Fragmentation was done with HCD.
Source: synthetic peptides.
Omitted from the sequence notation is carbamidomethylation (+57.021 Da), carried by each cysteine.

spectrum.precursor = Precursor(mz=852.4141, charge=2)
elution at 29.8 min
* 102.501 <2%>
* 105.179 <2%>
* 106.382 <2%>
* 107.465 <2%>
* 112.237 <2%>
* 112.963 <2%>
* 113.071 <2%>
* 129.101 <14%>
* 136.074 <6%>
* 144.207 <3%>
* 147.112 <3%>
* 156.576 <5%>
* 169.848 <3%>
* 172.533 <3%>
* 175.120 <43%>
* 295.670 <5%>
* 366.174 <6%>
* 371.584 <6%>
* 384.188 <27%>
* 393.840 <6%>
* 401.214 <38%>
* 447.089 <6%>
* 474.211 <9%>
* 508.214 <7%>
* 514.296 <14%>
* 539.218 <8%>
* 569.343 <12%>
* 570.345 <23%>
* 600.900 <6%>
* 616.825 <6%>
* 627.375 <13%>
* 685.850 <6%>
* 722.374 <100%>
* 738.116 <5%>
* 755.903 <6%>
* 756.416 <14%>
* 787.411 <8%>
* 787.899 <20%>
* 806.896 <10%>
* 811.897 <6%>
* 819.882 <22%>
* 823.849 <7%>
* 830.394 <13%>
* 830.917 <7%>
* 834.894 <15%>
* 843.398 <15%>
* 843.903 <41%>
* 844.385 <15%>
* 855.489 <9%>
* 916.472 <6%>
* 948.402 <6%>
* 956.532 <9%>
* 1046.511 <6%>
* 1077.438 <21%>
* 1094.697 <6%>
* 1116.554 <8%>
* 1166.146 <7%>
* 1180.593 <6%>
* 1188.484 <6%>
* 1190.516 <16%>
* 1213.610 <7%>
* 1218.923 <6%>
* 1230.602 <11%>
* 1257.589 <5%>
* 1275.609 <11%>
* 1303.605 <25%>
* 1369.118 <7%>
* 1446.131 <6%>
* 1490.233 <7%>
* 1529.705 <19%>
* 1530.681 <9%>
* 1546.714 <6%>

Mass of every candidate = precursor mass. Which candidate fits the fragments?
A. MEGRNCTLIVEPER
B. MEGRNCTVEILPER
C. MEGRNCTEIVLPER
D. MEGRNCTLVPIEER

Answer: B (MEGRNCTVEILPER). b and y ion matches: 10 for A, 17 for B, 12 for C and 8 for D.

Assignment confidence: very high
Annotated peaks:
y1: 175.120
y3: 401.214
y4: 514.296
y5: 627.375
y6: 756.416
y7: 855.489
y8: 956.532
y9: 1116.554
y10: 1230.602
y12^2+: 722.374
b4: 474.211
b8: 948.402
b9: 1077.438
b9^2+: 539.218
b10: 1190.516
b11: 1303.605
b13: 1529.705
y3-NH3: 384.188
y10-NH3: 1213.610
a11: 1275.609
p-H2O^2+: 843.398
p-NH3^2+: 843.903